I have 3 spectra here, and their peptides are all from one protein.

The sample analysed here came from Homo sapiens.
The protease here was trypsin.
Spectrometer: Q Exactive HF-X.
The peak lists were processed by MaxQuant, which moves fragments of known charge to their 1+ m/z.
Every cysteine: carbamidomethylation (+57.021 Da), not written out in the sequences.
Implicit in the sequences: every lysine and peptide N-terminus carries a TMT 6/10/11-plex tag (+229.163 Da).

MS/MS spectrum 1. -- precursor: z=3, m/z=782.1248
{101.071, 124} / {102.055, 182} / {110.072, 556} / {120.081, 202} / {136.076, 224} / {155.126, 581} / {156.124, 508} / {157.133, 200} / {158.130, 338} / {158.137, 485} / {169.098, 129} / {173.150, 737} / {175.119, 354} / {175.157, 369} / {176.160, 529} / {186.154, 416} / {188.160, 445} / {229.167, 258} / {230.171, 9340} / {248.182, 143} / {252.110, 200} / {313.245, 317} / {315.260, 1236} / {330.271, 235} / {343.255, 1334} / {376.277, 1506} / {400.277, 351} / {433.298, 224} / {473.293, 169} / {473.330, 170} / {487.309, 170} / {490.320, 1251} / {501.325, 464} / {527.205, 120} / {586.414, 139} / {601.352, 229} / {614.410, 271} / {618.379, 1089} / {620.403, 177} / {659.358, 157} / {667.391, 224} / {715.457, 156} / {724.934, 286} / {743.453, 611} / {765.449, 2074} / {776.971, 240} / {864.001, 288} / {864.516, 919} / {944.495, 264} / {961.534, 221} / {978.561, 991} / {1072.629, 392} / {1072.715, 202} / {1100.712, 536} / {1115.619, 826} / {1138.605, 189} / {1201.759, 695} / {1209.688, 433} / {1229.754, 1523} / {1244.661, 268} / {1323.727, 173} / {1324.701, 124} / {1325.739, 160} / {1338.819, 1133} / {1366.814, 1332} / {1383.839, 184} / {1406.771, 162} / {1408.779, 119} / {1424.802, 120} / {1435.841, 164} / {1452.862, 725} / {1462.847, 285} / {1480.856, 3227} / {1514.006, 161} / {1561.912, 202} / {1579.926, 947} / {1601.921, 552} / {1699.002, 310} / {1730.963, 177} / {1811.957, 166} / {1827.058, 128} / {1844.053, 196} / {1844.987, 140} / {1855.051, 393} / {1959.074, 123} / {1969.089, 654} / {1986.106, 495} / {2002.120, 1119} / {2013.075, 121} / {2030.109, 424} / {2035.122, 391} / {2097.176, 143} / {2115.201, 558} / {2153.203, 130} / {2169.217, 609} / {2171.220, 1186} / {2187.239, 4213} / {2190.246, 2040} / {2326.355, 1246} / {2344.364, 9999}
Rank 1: IGTLEKEHNVFQNK
Assignment confidence: 99%
Other contenders: none close
Peak identities:
imm Q 101.071
imm E 102.055
imm H 110.072
imm F 120.081
whole tag 230.171
a1 315.260
b1 343.255
y1 376.277
b2 400.277
y2-NH3 473.293
a3 473.330
y2 490.320
b3 501.325
a4 586.414
y3-NH3 601.352
b4 614.410
y3 618.379
a5 715.457
b5 743.453
y4 765.449
b11++ 864.001
y5 864.516
y6-NH3 961.534
y6 978.561
a6 1072.715
b6 1100.712
y7 1115.619
a7 1201.759
b7 1229.754
y8 1244.661
a8 1338.819
b8 1366.814
a9 1452.862
b9-H2O 1462.847
b9 1480.856
b10-H2O 1561.912
b10 1579.926
y9 1601.921
y10 1730.963
a12 1827.058
y11 1844.053
b12 1855.051
b13 1969.089
y13 2002.120
prec 2344.364

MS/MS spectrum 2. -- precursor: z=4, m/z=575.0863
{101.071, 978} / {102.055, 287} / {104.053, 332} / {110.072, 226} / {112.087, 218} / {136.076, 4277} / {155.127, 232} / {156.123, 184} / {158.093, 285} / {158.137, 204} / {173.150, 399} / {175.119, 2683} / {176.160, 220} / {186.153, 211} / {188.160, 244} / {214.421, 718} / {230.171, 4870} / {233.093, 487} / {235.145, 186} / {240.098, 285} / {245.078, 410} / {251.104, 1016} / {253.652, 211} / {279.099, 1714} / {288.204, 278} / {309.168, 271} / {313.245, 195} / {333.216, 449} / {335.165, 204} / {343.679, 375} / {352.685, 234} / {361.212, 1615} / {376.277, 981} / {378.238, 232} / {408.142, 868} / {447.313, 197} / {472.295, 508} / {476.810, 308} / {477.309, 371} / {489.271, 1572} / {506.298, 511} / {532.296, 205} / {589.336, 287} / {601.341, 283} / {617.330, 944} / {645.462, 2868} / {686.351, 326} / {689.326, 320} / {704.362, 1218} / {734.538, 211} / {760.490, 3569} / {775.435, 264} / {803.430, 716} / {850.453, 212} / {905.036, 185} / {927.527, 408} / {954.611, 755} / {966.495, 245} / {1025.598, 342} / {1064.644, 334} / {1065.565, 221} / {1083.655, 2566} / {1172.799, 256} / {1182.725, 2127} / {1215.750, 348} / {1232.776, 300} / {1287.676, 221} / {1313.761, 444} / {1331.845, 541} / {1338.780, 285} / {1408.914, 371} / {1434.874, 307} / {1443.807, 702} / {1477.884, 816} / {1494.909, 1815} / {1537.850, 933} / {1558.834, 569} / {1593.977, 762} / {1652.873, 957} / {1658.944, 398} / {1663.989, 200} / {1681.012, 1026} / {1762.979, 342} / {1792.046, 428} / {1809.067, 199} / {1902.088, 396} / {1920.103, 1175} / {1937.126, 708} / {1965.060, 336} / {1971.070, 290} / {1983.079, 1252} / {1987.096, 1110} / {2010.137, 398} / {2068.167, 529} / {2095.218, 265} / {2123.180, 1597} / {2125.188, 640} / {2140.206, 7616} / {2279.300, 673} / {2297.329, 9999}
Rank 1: MQQSVYVKDDKIR
Assignment confidence: 99%
Other contenders: none close
Peak identities:
imm Q 101.071
imm M 104.053
imm R-NH3 112.087
imm Y 136.076
y1-NH3 158.093
y1 175.119
whole tag 230.171
y2 288.204
a1 333.216
b1 361.212
b2 489.271
a3 589.336
b3 617.330
y3 645.462
b4-H2O 686.351
b4 704.362
y4 760.490
a5 775.435
b5 803.430
y11++ 905.036
b6 966.495
b7 1065.565
y6-NH3 1215.750
y6 1232.776
y7 1331.845
y8-NH3 1477.884
y8 1494.909
b9 1537.850
y9 1593.977
b10 1652.873
y10-NH3 1663.989
y10 1681.012
y11-NH3 1792.046
y11 1809.067
y12-NH3 1920.103
y12 1937.126
b11 2010.137
prec 2297.329

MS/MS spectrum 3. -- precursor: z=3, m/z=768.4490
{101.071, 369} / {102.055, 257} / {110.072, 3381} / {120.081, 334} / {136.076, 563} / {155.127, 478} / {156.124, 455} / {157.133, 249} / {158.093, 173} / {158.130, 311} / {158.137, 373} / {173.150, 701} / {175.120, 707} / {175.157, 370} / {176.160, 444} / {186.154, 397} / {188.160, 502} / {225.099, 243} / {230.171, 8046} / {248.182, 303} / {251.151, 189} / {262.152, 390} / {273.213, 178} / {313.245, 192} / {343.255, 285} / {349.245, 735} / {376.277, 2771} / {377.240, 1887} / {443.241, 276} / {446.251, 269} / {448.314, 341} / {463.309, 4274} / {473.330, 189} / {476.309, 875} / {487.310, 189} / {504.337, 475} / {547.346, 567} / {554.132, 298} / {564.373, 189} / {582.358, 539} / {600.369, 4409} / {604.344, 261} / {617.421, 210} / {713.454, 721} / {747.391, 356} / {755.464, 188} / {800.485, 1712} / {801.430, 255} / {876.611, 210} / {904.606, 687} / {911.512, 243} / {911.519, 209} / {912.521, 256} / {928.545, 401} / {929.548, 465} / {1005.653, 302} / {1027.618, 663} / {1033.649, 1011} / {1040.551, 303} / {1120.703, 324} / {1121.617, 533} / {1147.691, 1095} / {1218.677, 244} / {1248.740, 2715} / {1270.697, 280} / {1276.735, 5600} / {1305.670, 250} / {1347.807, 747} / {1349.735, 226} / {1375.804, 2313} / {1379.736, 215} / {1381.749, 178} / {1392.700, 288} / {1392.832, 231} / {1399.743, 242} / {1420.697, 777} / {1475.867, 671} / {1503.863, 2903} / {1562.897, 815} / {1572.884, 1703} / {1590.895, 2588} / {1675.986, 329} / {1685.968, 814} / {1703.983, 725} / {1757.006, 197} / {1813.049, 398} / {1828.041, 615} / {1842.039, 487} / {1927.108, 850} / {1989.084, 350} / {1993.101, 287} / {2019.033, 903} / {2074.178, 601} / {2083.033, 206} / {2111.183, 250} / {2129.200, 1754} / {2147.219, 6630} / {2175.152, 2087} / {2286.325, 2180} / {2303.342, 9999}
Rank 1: FVAKENEVQSLHSK
Assignment confidence: 99%
Other contenders: none close
Peak identities:
imm Q 101.071
imm E 102.055
imm H 110.072
imm F 120.081
int(HS) 225.099
whole tag 230.171
int(LH) 251.151
a1 349.245
y1 376.277
b1 377.240
a2 448.314
y2 463.309
b2 476.309
int(KE) 487.310
b3 547.346
y3-H2O 582.358
y3 600.369
y4 713.454
y5 800.485
a4 876.611
b4 904.606
y6-NH3 911.512
y6-NH3 M+1 912.521
y6 928.545
y6 M+1 929.548
a5 1005.653
y7 1027.618
b5 1033.649
b6 1147.691
a7 1248.740
y9 1270.697
b7 1276.735
a8 1347.807
b8 1375.804
y10 1399.743
a9 1475.867
b9 1503.863
a10 1562.897
b10-H2O 1572.884
b10 1590.895
a11 1675.986
b11-H2O 1685.968
b11 1703.983
y11 1757.006
y12 1828.041
y13 1927.108
prec 2303.342

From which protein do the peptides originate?
Kinectin (KTN1, Q86UP2).

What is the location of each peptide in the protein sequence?
IGTLEKEHNVFQNK (380-393), FVAKENEVQSLHSK (522-535), MQQSVYVKDDKIR (671-683).

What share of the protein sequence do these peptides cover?
Coverage 3% (41/1357 residues).